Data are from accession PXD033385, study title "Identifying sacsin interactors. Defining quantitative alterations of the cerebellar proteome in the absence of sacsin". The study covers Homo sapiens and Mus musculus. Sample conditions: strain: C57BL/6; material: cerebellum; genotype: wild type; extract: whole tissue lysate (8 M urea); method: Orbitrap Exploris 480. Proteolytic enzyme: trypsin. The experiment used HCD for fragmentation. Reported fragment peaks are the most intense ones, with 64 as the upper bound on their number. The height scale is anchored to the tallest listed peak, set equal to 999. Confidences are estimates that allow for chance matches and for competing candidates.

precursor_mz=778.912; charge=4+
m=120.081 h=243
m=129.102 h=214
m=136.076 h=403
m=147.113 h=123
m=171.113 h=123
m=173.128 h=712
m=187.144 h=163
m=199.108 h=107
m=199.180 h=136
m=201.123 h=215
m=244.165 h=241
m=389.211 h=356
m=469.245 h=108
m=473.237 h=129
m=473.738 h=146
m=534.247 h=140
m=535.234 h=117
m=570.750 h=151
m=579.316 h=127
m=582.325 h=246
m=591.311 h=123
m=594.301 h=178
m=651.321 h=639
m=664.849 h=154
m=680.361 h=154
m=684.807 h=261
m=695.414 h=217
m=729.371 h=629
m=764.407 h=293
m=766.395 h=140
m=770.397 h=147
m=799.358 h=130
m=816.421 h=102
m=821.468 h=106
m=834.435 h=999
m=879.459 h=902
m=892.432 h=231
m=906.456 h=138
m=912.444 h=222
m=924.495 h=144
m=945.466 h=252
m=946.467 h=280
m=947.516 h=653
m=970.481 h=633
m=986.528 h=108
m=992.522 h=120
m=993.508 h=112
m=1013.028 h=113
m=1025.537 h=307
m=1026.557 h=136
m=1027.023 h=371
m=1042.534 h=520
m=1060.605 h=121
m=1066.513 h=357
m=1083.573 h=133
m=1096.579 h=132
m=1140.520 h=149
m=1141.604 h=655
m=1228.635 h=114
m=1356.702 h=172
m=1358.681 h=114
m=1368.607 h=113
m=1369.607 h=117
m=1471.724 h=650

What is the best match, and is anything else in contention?
AYLRDFIYVSQDPKDQLLLGPTYATPK (confidence 0.99)

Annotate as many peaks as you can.
834.44 -> y8; 1141.60 -> b9; 947.52 -> y9; 1471.72 -> b12; 970.48 -> b16++; 1042.53 -> b8; 136.08 -> immonium Y; 1027.02 -> b17++; 389.21 -> y7++; 582.33 -> internal PKDQL; 120.08 -> immonium F; 244.17 -> y2; 129.10 -> y1-H2O; 1356.70 -> b11; 680.36 -> y6; 766.40 -> b6; 906.46 -> b15++; 1083.57 -> b18++; 579.32 -> y5; 147.11 -> y1; 171.11 -> internal LG; 1060.61 -> y10; 1228.64 -> b10; 986.53 -> y18++; 199.11 -> internal PT; 821.47 -> y15++; 816.42 -> y8-H2O
Looks chimeric with: SIPDGTEHGDFLALDLGGTNFR, 3+, precursor 778.05. Ions: 201.12 -> b2; 594.30 -> y5; 651.32 -> y6; 764.41 -> y7; 992.52 -> y9